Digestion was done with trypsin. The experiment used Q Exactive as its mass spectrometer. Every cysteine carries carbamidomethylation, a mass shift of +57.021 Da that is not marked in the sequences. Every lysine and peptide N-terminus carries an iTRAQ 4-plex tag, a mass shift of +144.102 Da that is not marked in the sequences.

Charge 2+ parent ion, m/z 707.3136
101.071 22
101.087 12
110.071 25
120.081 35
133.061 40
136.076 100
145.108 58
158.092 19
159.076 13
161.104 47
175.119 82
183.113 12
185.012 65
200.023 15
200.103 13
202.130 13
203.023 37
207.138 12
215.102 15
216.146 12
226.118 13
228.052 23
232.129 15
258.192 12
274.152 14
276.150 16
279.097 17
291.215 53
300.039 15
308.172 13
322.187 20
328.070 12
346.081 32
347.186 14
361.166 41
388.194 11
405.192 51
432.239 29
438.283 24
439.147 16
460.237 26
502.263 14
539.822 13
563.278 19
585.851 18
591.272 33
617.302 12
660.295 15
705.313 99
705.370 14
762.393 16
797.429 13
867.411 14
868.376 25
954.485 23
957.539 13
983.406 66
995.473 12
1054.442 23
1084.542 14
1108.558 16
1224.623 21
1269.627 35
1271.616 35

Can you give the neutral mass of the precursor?
In daltons, 1412.613, from (m/z − 1.00728) × 2.

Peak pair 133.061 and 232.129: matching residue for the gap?
A difference of 99.068 is observed; it matches valine (V), residue mass 99.068.

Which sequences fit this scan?
MEWNYDAQVN, probability 99%

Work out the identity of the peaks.
101.071: imm. Q
133.061: y1+
136.076: imm. Y
145.108: tag ion
215.102: y2-NH3+
232.129: y2+
276.150: b1+
405.192: b2+
563.278: a3+
591.272: b3+
705.313: b4+
868.376: b5+
983.406: b6+
1054.442: b7+